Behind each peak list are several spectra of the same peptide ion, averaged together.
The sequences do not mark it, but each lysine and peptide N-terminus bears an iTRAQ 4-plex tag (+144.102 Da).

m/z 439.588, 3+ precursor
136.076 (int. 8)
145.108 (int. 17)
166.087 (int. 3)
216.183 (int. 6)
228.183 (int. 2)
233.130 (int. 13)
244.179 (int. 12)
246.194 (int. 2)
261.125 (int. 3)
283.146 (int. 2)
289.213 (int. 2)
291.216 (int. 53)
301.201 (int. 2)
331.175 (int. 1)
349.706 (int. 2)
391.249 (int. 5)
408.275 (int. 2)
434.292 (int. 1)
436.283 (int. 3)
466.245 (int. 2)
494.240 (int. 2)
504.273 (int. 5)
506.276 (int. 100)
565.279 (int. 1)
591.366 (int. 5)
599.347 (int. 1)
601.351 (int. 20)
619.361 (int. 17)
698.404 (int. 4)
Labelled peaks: 291.22 y1 +K, 601.35 y3 +YF, 698.40 y4 +P, 349.71 y4 2+, 244.18 b1 +V, 391.25 b2 +F, 506.28 b3 +D, 619.36 b4 +L, 216.18 a1, 591.37 a4, 233.13 int PY-CO, 261.13 int PY, 136.08 imm. Y, 145.11 intact tag
Candidates:
* VFDLPYFK, probability 99%
PTMs: only the fixed ones | Chemical formula: C61[13C]6H97N11[15N]2O14 | Monoisotopic mass: 1315.7420 Da | Intensity explained: 90% | Residues the ladder does not order: Y6-F7

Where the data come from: Taxon: Plasmodium falciparum. The technique used to fragment the peptides was HCD.